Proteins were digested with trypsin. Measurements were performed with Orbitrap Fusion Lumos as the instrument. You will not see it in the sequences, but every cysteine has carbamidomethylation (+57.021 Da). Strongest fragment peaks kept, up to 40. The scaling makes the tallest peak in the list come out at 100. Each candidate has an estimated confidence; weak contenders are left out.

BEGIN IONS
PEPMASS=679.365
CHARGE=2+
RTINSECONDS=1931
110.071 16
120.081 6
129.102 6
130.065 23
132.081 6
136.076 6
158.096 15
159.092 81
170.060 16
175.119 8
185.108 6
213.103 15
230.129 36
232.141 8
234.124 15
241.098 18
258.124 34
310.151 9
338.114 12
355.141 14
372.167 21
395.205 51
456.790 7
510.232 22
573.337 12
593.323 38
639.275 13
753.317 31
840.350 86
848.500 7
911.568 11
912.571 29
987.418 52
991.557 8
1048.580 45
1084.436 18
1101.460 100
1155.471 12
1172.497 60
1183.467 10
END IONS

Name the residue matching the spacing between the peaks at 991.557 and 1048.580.
Measured gap 57.023 versus residue mass 57.021: a match to glycine (G).

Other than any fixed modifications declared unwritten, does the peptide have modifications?
Yes, the peptide carries methylation on E5.

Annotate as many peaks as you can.
175.119 y1+ +R; 395.205 y3+ +GY; 848.500 y7+; 991.557 y8+ +E(+14.02); 1048.580 y9+ +G; 593.323 y10++ +H; 310.151 b3+ +TAH; 510.232 b5+ +GE(+14.02); 110.071 immonium H; 136.076 immonium Y

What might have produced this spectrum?
TAHGE(+14.02)NLLLGYR (high, 90%)

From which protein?
Uncharacterized protein (CTI16_00210, A0AAJ3V9A7), residues 336 to 347; the same sequence is also encoded elsewhere (other genes: 5).